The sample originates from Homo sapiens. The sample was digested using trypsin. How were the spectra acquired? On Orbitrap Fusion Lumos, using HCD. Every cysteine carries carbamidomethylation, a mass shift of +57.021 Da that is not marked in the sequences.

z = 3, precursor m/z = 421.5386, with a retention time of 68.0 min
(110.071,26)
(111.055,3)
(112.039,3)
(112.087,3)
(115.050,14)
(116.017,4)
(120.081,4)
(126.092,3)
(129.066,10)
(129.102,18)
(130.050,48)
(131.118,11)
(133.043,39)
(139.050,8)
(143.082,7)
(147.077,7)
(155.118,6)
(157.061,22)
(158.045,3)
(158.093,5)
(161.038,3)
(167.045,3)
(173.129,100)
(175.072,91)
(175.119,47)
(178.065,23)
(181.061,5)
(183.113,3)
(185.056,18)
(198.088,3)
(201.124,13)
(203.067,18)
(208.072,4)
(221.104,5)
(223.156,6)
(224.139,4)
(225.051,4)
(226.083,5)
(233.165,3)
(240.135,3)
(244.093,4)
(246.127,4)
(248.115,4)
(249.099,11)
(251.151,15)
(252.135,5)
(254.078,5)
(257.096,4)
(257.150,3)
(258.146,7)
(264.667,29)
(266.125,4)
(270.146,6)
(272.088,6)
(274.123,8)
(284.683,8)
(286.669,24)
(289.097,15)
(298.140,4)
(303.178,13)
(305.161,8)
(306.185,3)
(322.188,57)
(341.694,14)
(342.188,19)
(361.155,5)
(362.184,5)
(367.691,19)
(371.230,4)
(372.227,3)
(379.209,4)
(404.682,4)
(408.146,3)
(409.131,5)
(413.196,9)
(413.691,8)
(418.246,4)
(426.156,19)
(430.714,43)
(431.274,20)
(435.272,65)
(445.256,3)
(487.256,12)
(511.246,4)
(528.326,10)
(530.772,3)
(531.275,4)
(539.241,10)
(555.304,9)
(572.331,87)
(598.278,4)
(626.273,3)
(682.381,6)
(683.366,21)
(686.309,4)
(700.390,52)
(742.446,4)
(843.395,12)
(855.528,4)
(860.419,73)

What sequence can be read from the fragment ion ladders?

A precursor at m/z 421.5386 with charge 3+ means a neutral mass of 1261.594 Da.

y series, reading in from the C-terminus, initial value water plus a proton (19.018):
y1 175.119: +156.101 = R
y2 322.188: +147.069 = F
y3 435.272: +113.084 = L/I
y4 572.331: +137.059 = H
y5 700.390: +128.059 = Q
y6 860.419: +160.029 = C(+57.02)
Beyond the last y ion, up to the whole peptide (MH+): 402.18 = a stretch that the mass alone does not identify

Putting the steps together: (402.18 Da)CQHLFR. This is not a full sequence. Leu and Ile weigh the same, so both are written L.

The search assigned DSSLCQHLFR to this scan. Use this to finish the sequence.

DSSL weighs 402.175, for the gap of 402.18.
The whole peptide comes to 1261.587 Da, against 1261.594 measured.

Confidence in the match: 0.99
Peak identities: {"imm. H": 110.071, "imm. R-NH3": 112.087, "imm. F": 120.081, "imm. C(cam)": 133.043, "y1-NH3": 158.093, "SL-CO internal": 173.129, "a2": 175.072, "y1": 175.119, "SL-H2O internal": 183.113, "b2-H2O": 185.056, "SL internal": 201.124, "b2": 203.067, "HL-CO internal": 223.156, "LC-CO internal": 246.127, "HL internal": 251.151, "QH internal": 266.125, "b3-H2O": 272.088, "LC internal": 274.123, "y4^2+": 286.669, "CQ internal": 289.097, "y2-NH3": 305.161, "y2": 322.188, "y5-NH3^2+": 342.188, "SLC internal": 361.155, "QHL internal": 379.209, "y3-NH3": 418.246, "CQH internal": 426.156, "y6^2+": 430.714, "y3": 435.272, "y7^2+": 487.256, "y8^2+": 530.772, "y8^2+ 13C": 531.275, "LCQH internal": 539.241, "y4-NH3": 555.304, "y4": 572.331, "y5-NH3": 683.366, "y5": 700.390, "y6-NH3": 843.395, "y6": 860.419}